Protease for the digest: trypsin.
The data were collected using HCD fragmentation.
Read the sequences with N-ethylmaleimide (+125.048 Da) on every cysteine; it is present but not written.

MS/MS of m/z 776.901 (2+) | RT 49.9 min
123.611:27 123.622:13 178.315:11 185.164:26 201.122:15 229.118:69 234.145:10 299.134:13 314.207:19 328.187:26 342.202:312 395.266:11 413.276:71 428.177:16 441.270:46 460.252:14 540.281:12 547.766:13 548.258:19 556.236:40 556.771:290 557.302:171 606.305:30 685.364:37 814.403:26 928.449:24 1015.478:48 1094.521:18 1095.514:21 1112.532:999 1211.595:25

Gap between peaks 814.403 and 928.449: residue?
That is a gap of 114.046, so it matches asparagine (N) (residue mass 114.043).

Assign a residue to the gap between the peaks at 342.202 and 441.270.
A difference of 99.068 is observed; it matches valine (V), residue mass 99.068.

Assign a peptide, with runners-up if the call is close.
LDLVPSNEQPPTSR
Estimated confidence: 0.99

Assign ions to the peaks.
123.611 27 none
123.622 13 none
178.315 11 none
185.164 26 none
201.122 15 a2
229.118 69 b2
234.145 10 none
299.134 13 internal PSN
314.207 19 a3
328.187 26 internal DLV
342.202 312 b3
395.266 11 none
413.276 71 a4
428.177 16 internal PSNE
441.270 46 b4
460.252 14 y4
540.281 12 y5-NH3
547.766 13 y10-H2O(2+)
548.258 19 y10-NH3(2+)
556.236 40 internal PSNEQ
556.771 290 y10(2+)
557.302 171 y5
606.305 30 y11(2+)
685.364 37 y6
814.403 26 y7
928.449 24 y8
1015.478 48 y9
1094.521 18 y10-H2O
1095.514 21 y10-NH3
1112.532 999 y10
1211.595 25 y11

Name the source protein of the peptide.
Proteophosphoglycan ppg4 (FGENESH: predicted gene_8.253, A0A0K3CIR5, Rhodotorula toruloides), residues 265 to 278.

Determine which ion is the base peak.
m/z 1112.532: y10, the last 10 residues (PSNEQPPTSR), charge 1+.

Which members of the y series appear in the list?
y4, y5, y6, y7, y8, y9, y10 and y11.